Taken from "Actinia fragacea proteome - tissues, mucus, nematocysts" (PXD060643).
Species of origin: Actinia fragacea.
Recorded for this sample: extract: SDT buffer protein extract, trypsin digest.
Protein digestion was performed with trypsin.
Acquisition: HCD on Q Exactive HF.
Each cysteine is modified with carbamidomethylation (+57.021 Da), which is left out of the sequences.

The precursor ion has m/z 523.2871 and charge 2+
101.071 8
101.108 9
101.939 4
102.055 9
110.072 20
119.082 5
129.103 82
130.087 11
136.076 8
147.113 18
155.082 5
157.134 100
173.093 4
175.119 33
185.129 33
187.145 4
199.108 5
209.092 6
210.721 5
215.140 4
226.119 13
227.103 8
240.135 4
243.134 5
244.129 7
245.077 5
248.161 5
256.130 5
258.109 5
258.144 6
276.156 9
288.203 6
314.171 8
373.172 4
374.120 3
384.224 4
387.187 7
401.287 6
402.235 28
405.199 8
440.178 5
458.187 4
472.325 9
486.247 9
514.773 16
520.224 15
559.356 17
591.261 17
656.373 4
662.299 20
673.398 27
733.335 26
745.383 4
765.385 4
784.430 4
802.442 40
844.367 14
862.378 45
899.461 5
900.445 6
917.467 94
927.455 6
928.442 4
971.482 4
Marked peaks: 101.108 a1 | 102.055 imm(E) | 175.119 y1 | 226.119 b2-18 | 227.103 b2-17 | 244.129 b2 | 288.203 y2 | 373.172 b3 | 401.287 y3 | 472.325 y4 | 514.773 precursor-17^2 | 559.356 y5 | 656.373 y6-17 | 673.398 y6 | 784.430 y7-18 | 802.442 y7 | 899.461 y8-18 | 900.445 y8-17 | 917.467 y8
Proposed sequence: KDENSALLR
Conf.: 99%
Mods: none | Molecular formula: C43H76N14O16 | Monoisotopic mass: 1044.5564 Da | Error: +3.1 ppm | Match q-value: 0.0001 | Measured neutral mass: 1044.560 Da | Peptide ends: one end was not made by the enzyme